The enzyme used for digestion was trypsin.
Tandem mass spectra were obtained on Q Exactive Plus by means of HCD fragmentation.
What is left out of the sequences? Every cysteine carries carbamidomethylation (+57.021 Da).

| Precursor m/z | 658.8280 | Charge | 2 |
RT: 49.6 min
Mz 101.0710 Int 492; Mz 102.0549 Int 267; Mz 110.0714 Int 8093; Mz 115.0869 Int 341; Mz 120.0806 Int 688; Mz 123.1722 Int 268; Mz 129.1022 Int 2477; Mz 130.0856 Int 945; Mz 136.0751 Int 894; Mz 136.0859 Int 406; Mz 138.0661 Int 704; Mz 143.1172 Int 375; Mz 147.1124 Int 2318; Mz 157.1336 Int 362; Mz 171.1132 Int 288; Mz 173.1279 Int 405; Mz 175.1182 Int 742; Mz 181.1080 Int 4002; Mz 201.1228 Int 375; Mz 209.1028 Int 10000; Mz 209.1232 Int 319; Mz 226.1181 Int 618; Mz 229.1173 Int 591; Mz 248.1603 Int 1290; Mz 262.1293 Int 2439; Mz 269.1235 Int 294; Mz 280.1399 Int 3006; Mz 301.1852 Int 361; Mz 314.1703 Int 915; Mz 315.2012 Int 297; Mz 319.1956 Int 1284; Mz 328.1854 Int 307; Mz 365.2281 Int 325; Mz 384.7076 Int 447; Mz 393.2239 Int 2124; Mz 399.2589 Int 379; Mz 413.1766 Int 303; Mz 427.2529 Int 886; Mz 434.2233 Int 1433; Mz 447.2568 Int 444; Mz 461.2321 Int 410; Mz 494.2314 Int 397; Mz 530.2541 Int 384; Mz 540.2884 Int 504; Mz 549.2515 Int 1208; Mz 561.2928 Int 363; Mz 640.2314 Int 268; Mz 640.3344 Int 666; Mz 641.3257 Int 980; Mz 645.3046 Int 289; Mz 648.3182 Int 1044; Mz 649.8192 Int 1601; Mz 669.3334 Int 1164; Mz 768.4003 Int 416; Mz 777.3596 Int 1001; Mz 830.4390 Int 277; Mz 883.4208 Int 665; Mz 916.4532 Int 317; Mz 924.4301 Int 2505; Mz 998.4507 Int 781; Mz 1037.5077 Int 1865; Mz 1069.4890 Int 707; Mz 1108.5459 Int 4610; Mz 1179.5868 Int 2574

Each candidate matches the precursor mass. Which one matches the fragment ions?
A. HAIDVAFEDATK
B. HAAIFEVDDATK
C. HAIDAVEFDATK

B: HAAIFEVDDATK. Matched ions (b and y): 10 for A, 21 for B and 10 for C.

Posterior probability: 99%
Annotated peaks: immonium E 102.0549 | immonium H 110.0714 | immonium F 120.0806 | y1-H2O 129.1022 | y1-NH3 130.0856 | y1 147.1124 | a2 181.1080 | internal EV-CO 201.1228 | b2 209.1028 | internal EV 229.1173 | y2 248.1603 | b3-H2O 262.1293 | b3 280.1399 | y3-H2O 301.1852 | y3 319.1956 | a4 365.2281 | b7 2+ 384.7076 | b4 393.2239 | y4 434.2233 | b5 540.2884 | y5 549.2515 | y6 648.3182 | p-H2O 2+ 649.8192 | b6 669.3334 | b7 768.4003 | y7 777.3596 | b8 883.4208 | y8 924.4301 | b9 998.4507 | y9 1037.5077 | b10 1069.4890 | y10 1108.5459 | y11 1179.5868